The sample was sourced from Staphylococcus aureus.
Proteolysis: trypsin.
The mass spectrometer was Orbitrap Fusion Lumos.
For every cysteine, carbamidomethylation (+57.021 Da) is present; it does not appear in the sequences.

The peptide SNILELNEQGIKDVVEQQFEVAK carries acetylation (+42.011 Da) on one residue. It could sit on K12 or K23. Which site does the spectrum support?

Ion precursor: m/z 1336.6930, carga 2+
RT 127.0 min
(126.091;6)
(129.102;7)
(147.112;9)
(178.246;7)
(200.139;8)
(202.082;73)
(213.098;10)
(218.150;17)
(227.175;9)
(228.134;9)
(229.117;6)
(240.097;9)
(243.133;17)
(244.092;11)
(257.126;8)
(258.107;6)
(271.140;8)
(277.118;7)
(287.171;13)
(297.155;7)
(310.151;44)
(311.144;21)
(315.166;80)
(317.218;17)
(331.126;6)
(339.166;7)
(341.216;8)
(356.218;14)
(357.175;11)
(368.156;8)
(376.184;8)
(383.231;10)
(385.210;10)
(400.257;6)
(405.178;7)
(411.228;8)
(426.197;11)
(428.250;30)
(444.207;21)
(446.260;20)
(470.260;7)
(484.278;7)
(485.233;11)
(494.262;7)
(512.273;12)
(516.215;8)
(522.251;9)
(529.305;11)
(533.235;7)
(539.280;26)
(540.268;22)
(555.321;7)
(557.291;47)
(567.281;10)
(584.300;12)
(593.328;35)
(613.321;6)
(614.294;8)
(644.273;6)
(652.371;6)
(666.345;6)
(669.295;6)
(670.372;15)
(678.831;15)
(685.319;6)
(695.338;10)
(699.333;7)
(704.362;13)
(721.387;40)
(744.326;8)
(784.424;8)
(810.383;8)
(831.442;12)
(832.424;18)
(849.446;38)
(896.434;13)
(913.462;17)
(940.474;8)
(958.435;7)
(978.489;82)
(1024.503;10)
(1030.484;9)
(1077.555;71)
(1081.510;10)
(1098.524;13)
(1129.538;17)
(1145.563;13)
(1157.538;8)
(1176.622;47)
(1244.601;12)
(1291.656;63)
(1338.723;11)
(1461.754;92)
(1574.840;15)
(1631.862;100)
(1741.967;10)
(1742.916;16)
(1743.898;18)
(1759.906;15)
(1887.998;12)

The fragment evidence, y8 at 978.489, y9 at 1077.555 and y11 at 1291.656, agrees with K12 but not with K23. So it is K12: SNILELNEQGIK(ac)DVVEQQFEVAK.

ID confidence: high, 90%
Identified fragments: 147.112 is y1, 218.150 is y2, 317.218 is y3, 446.260 is y4, 593.328 is y5, 721.387 is y6, 849.446 is y7, 978.489 is y8, 1077.555 is y9, 1176.622 is y10, 1291.656 is y11, 1461.754 is y12, 1574.840 is y13, 1631.862 is y14, 1759.906 is y15, 202.082 is b2, 315.166 is b3, 428.250 is b4, 557.291 is b5, 670.372 is b6, 784.424 is b7, 913.462 is b8, 129.102 is y1-H2O, 200.139 is y2-H2O, 704.362 is y6-NH3, 831.442 is y7-H2O, 832.424 is y7-NH3, 297.155 is b3-H2O, 539.280 is b5-H2O, 540.268 is b5-NH3, 652.371 is b6-H2O, 896.434 is b8-NH3, 1081.510 is b10-NH3, 287.171 is a3, 400.257 is a4, 227.175 is int(IL), 228.134 is int(NI), 229.117 is int(VE), 240.097 is int(EQ-H2O), 243.133 is int(LE), 244.092 is int(NE), 257.126 is int(QQ), 258.107 is int(EQ), 277.118 is int(FE), 339.166 is int(ELN-H2O), 341.216 is int(NIL), 356.218 is int(ILE), 357.175 is int(ELN), 376.184 is int(FEV), 385.210 is int(K(ac)DV), 405.178 is int(QFE), 470.260 is int(NILE), 484.278 is int(K(ac)DVV), 485.233 is int(LNEQ), 533.235 is int(EQQF), 126.091 is immonium K(ac)-NH3